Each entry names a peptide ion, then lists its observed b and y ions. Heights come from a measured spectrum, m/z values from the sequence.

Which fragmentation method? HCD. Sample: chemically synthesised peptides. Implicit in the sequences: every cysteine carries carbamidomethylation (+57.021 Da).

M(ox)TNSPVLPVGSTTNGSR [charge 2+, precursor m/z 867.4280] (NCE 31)
(175.119, 124) [y1+]
(249.090, 1539) [b2+]
(262.151, 49) [y2+]
(319.172, 164) [y3+]
(363.133, 400) [b3+]
(433.215, 131) [y4+]
(450.165, 1429) [b4+]
(488.246, 237) [y10++]
(534.263, 150) [y5+]
(544.788, 203) [y11++]
(547.218, 100) [b5+]
(594.323, 74) [y12++]
(635.311, 256) [y6+]
(642.849, 201) [y13++]
(646.286, 493) [b6+]
(686.365, 72) [y14++]
(722.343, 229) [y7+]
(759.371, 375) [b7+]
(779.364, 1254) [y8+]
(878.433, 305) [y9+]
(955.492, 41) [b9+]
(975.485, 9999) [y10+]
(1088.569, 2344) [y11+]
(1187.638, 452) [y12+]
(1284.691, 3891) [y13+]
(1371.723, 923) [y14+]
(1485.766, 400) [y15+]
(1586.813, 40) [y16+]

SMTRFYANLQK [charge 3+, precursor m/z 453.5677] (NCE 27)
(147.113, 1146) [y1+]
(219.080, 484) [b2+]
(238.618, 90) [b4++]
(275.171, 354) [y2+]
(388.255, 450) [y3+]
(476.229, 331) [b4+]
(502.298, 837) [y4+]
(520.288, 528) [y8++]
(570.812, 9999) [y9++]
(573.336, 1146) [y5+]
(623.297, 600) [b5+]
(636.332, 1800) [y10++]
(736.399, 120) [y6+]
(786.360, 316) [b6+]
(857.397, 221) [b7+]
(883.467, 226) [y7+]
(971.440, 238) [b8+]

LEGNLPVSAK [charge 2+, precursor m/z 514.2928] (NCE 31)
(147.113, 1154) [y1+]
(218.150, 251) [y2+]
(243.134, 4851) [b2+]
(251.155, 395) [y5++]
(300.155, 551) [b3+]
(305.182, 1539) [y3+]
(404.250, 341) [y4+]
(414.198, 600) [b4+]
(501.303, 5688) [y5+]
(527.282, 349) [b5+]
(614.387, 1055) [y6+]
(728.430, 626) [y7+]
(785.452, 9999) [y8+]
(914.494, 2649) [y9+]

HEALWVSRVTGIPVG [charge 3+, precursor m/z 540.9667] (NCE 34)
(175.108, 337) [y2+]
(226.119, 211) [b4++]
(267.109, 2372) [b2+]
(272.160, 3232) [y3+]
(338.146, 743) [b3+]
(451.230, 895) [b4+]
(490.259, 723) [b8++]
(539.793, 466) [b9++]
(590.317, 730) [b10++]
(618.828, 9999) [b11++]
(637.309, 328) [b5+]
(675.370, 6171) [b12++]
(736.378, 213) [b6+]
(984.584, 292) [y10+]
(1236.648, 1242) [b11+]

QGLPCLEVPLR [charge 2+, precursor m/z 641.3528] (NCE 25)
(175.119, 219) [y1+]
(186.087, 1516) [b2+]
(288.203, 61) [y2+]
(299.171, 6830) [b3+]
(385.256, 2502) [y3+]
(396.224, 344) [b4+]
(443.744, 74) [y7++]
(484.324, 1188) [y4+]
(492.271, 9999) [y8++]
(548.813, 1038) [y9++]
(556.255, 81) [b5+]
(577.324, 19) [y10++]
(613.367, 1242) [y5+]
(669.339, 131) [b6+]
(726.451, 772) [y6+]
(798.381, 127) [b7+]
(886.482, 562) [y7+]
(897.450, 273) [b8+]
(983.534, 8515) [y8+]
(994.503, 12) [b9+]
(1096.618, 187) [y9+]
(1107.587, 34) [b10+]
(1153.640, 137) [y10+]

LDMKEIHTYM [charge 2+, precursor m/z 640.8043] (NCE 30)
(150.058, 2910) [y1+]
(229.118, 9999) [b2+]
(313.122, 9540) [y2+]
(360.159, 842) [b3+]
(414.169, 1224) [y3+]
(434.223, 8290) [b7++]
(461.229, 1846) [y7++]
(484.747, 9145) [b8++]
(488.254, 1085) [b4+]
(526.749, 6064) [y8++]
(551.228, 5834) [y4+]
(566.279, 1778) [b9++]
(584.262, 2890) [y9++]
(617.296, 4148) [b5+]
(664.312, 1952) [y5+]
(730.380, 3344) [b6+]
(793.355, 4353) [y6+]
(867.439, 5263) [b7+]
(921.450, 5527) [y7+]
(968.487, 2912) [b8+]
(1052.490, 2688) [y8+]
(1167.517, 1460) [y9+]

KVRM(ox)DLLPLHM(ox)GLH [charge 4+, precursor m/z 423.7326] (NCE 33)
(156.077, 9999) [y1+]
(228.171, 149) [b2+]
(269.161, 698) [y2+]
(274.143, 1000) [y7+++]
(305.642, 1472) [y5++]
(323.671, 1115) [b5++]
(326.182, 1649) [y3+]
(362.184, 338) [y6++]
(380.213, 1420) [b6++]
(407.238, 256) [b10+++]
(410.710, 2895) [y7++]
(436.755, 2124) [b7++]
(467.252, 341) [y8++]
(473.218, 1654) [y4+]
(475.256, 147) [b12+++]
(485.281, 990) [b8++]
(521.943, 391) [y13+++]
(541.823, 625) [b9++]
(610.277, 1221) [y5+]
(646.334, 364) [b5+]
(723.361, 278) [y6+]
(759.418, 186) [b6+]
(820.413, 579) [y7+]
(872.502, 348) [b7+]